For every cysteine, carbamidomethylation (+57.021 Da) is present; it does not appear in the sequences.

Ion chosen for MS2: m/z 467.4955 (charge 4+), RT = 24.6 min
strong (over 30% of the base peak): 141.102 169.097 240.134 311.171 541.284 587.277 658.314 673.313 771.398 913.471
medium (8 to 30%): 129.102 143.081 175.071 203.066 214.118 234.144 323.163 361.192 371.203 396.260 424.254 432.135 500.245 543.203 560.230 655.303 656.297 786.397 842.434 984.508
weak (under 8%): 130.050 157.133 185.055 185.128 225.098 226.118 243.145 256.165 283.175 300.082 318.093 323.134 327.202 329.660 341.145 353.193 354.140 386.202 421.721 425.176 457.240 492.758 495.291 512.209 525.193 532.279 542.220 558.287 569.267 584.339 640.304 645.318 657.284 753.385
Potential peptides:
1. DSDNKILPAAALASEHSK [0.99]
PTMs: none
Monoisotopic mass: 1865.9483 Da
Intensity explained: 92%
Backbone bonds with an ion: 15 of 17
Protein's organism: Homo sapiens
Precursor neutral mass: 1865.953 Da
Stretches of unproven order: D1-S2, S17-K18
Peak identities:
- y1-H2O, 129.102
- int(PA-CO), 141.102
- int(AA), 143.081
- int(AL-CO), 157.133
- int(PA), 169.097
- a2, 175.071
- b2-H2O, 185.055
- int(AL), 185.128
- b2, 203.066
- int(AAA), 214.118
- int(HS), 225.098
- y2, 234.144
- int(PAA), 240.134
- int(NK), 243.145
- int(AAL), 256.165
- b3-H2O, 300.082
- int(PAAA), 311.171
- b3, 318.093
- int(AAAL), 327.202
- y6++, 329.660
- y3-H2O, 353.193
- int(SEH), 354.140
- y11+++, 361.192
- y3, 371.203
- y7++, 386.202
- y8++, 421.721
- int(PAAAL), 424.254
- int(ASEH), 425.176
- b4, 432.135
- y9++, 457.240
- y10++, 492.758
- int(PAAALA), 495.291
- y4, 500.245
- y11-H2O++, 532.279
- y11++, 541.284
- b5-H2O, 542.220
- b5-NH3, 543.203
- b5, 560.230
- y5-H2O, 569.267
- y5, 587.277
- y6-H2O, 640.304
- a6, 645.318
- b6-H2O, 655.303
- y6, 658.314
- b6, 673.313
- y7-H2O, 753.385
- y7, 771.398
- b7, 786.397
- y8, 842.434
- y9, 913.471
- y10, 984.508

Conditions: This one is from Homo sapiens. The study maps the protein interaction partners of MAGED2 in HEK293T cells using three different strategies. One strategy compares immunoprecipitations of wild-type MAGED2 and the R446C variant against control immunoprecipitations in triplicate. Proteolysis was carried out with trypsin. The method of fragmentation was HCD.